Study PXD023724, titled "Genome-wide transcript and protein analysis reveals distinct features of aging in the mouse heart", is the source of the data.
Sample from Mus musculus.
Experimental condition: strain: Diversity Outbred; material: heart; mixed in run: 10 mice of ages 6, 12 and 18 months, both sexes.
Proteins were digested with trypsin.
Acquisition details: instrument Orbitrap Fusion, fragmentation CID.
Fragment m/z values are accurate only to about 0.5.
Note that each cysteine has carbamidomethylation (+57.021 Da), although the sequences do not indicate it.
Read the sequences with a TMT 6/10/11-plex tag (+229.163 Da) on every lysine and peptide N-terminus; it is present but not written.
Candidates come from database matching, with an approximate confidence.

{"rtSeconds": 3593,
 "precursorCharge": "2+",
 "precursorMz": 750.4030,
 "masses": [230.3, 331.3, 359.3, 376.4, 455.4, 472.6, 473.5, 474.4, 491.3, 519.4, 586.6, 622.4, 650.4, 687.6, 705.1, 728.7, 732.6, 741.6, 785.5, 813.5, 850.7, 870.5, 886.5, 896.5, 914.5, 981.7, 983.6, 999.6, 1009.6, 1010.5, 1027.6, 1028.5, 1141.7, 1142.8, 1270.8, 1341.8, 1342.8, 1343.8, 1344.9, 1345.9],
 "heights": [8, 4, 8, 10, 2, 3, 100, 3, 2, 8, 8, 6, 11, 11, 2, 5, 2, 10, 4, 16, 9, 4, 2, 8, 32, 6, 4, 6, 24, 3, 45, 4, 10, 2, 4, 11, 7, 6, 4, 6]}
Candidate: ECMYTIPK (prob. 0.99)
Mods: only the fixed ones | Elemental formula: C61[13C]8H112N12[15N]2O18S2 | Theoretical neutral mass: 1498.7930 Da | Precursor error: -1.0 ppm | Intensity explained: 84% | Backbone bonds with an ion: 7 of 7 | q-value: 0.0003 | Organism: Mus musculus | Precursor neutral mass: 1498.791 Da | Stretches of unproven order: none
Fragment annotation:
mz,ion
331.3,a1
359.3,b1
376.4,y1
455.4,y2-18
473.5,y2
474.4,y2 isotope
491.3,a2
519.4,b2
586.6,y3
622.4,a3
650.4,b3
687.6,y4
741.6,p-18^2
785.5,a4
813.5,b4
850.7,y5
886.5,a5
896.5,b5-18
914.5,b5
981.7,y6
999.6,a6
1009.6,b6-18
1010.5,b6-18 isotope
1027.6,b6
1028.5,b6 isotope
1141.7,y7
1142.8,y7 isotope